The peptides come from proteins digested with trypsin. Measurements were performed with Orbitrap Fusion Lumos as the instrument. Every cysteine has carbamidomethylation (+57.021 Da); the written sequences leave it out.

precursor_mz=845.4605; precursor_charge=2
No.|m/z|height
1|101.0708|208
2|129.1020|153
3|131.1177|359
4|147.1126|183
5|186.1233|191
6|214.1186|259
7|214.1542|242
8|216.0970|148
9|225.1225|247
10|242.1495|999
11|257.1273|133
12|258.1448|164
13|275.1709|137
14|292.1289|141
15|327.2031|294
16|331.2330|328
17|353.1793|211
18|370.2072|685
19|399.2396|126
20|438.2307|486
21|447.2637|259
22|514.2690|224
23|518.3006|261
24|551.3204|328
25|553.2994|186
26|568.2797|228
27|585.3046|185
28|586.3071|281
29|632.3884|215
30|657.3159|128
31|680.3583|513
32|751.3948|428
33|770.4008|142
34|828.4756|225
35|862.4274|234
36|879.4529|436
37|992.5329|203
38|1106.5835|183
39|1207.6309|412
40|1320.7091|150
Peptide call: LQQITNIQAEIYQK - confident, 99%
Mods: none
Theoretical neutral mass: 1688.9097 Da
Error: -1.9 ppm
Share of listed intensity explained: 63%
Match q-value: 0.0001
Residues whose order the peaks leave open: L1-Q2
Interpreted peaks:
b2 242.1495
b3 370.2072
y5 680.3583
y3 438.2307
y7 879.4529
y6 751.3948
y10 1207.6309
y4 551.3204
b2-NH3 225.1225
a2 214.1542
y7-NH3 862.4274
b3-NH3 353.1793
immonium Q 101.0708
y8 992.5329
y1 147.1126
y9 1106.5835
y2-NH3 258.1448
y1-H2O 129.1020
y11 1320.7091
internal TN 216.0970
internal YQ 292.1289
y2 275.1709